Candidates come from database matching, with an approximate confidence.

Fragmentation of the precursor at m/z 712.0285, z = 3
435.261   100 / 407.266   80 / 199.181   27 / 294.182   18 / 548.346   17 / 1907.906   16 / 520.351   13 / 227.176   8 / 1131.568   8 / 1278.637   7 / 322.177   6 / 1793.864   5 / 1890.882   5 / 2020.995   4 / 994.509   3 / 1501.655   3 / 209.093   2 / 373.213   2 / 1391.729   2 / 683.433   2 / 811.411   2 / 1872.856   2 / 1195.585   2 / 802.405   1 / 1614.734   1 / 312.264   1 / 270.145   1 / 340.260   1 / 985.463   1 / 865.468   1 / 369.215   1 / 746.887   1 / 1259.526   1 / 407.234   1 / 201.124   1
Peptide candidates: {"ILNGDETLFHEESIELFK": "98%"}
Calculated mass: 2133.0630 Da; Mass error: +0.3 ppm; Share of listed intensity explained: 54%; Cleavages seen: 12 of 17; Protein: Exocyst complex component SEC8 (SEC8, P32855); Location: 706-723; Organism: Saccharomyces cerevisiae
What each peak is: a2 (199.181); int(SI) (201.124); b2 (227.176); y2 (294.182); y3 (407.266); y12++ (746.887); y13-H2O++ (802.405); y13++ (811.411); y7 (865.468); y8 (994.509); y9 (1131.568); y10 (1278.637); y11 (1391.729); y15 (1793.864); y16-NH3 (1890.882); y16 (1907.906); y17 (2020.995)

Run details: In terms of species, the sample is from Saccharomyces cerevisiae. Sample details: material: affinity pull-down eluate. Proteolysis was carried out with trypsin. Measurements were performed with Orbitrap Fusion Lumos as the instrument. Fragment m/z values are singly charged equivalents where a charge could be assigned, and as recorded otherwise.